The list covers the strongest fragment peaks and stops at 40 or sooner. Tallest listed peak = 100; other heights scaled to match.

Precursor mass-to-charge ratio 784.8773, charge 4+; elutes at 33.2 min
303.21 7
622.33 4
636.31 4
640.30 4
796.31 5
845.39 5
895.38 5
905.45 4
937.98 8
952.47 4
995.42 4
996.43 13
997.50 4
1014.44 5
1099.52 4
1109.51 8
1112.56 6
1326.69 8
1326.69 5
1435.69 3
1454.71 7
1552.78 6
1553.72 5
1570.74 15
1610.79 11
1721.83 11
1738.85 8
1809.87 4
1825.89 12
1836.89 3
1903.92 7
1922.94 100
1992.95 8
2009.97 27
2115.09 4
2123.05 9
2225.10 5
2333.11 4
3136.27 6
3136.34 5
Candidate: YTFDGETVTLSPSQGVNQLHGGPEGFDKR
Posterior probability: 90%
Modified residues: none | Formula: C137H206N38O47 | Monoisotopic mass: 3135.4898 Da | Bond coverage: 12 of 28 | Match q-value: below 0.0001 | From protein: Aldose 1-epimerase (galM, P0A9C3) | Organism: Escherichia coli | Measured neutral mass: 3135.480 Da
Fragment matches: 1922.94 (y18), 2009.97 (y19), 996.43 (b9-H2O), 1825.89 (y17), 1721.83 (y16-NH3), 1610.79 (y15), 2123.05 (y20), 1738.85 (y16), 1992.95 (y19-NH3), 1109.51 (b10-H2O), 1454.71 (y13), 303.21 (y2), 1112.56 (y21^2), 1014.44 (b9), 895.38 (b8-H2O), 796.31 (b7-H2O), 622.33 (y5), 905.45 (y8), 1099.52 (y10)

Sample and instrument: The study's record names Saccharomyces cerevisiae and Escherichia coli str. K-12 substr. W3110. Proteins were cut into peptides with trypsin. Measured on Bruker Daltonics timsTOF series.